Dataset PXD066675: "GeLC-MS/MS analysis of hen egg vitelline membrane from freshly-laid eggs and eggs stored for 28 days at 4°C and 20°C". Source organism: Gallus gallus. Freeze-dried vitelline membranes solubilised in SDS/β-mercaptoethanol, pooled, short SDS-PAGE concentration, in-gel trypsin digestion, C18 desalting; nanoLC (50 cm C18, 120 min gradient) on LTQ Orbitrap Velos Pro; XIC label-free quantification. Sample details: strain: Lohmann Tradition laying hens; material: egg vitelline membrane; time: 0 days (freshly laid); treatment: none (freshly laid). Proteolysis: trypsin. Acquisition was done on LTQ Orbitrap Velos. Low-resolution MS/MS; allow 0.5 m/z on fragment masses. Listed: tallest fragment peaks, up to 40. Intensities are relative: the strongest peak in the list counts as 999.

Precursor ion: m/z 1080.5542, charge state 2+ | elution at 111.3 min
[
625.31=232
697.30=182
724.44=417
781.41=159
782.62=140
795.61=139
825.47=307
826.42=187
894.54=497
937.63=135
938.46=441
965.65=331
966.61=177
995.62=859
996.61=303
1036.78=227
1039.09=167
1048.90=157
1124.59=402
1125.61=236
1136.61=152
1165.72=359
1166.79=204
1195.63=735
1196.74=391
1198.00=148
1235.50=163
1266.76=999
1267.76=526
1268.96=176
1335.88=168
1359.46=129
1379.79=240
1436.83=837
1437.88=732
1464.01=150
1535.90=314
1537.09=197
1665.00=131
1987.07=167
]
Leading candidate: VADPIEVGIAAEGLQEM(ox)FVR (confidence 99%)
Mods: oxidation on M17
Molecular formula: C95H154N24O31S
Precursor error: +0.3 ppm
Species: Gallus gallus
Residues whose order the peaks leave open: V1-I5, E16-R20
Peak identities: 625.31 b6, 697.30 y5, 724.44 b7, 781.41 b8, 825.47 y6, 826.42 y6 13C, 894.54 b9, 937.63 a10, 938.46 y7, 965.65 b10, 966.61 b10 13C, 995.62 y8, 996.61 y8 13C, 1036.78 b11, 1124.59 y9, 1125.61 y9 13C, 1165.72 b12, 1166.79 b12 13C, 1195.63 y10, 1196.74 y10 13C, 1266.76 y11, 1267.76 y11 13C, 1335.88 b14, 1379.79 y12, 1436.83 y13, 1437.88 y13 13C, 1464.01 b15, 1535.90 y14, 1537.09 y14 13C, 1665.00 y15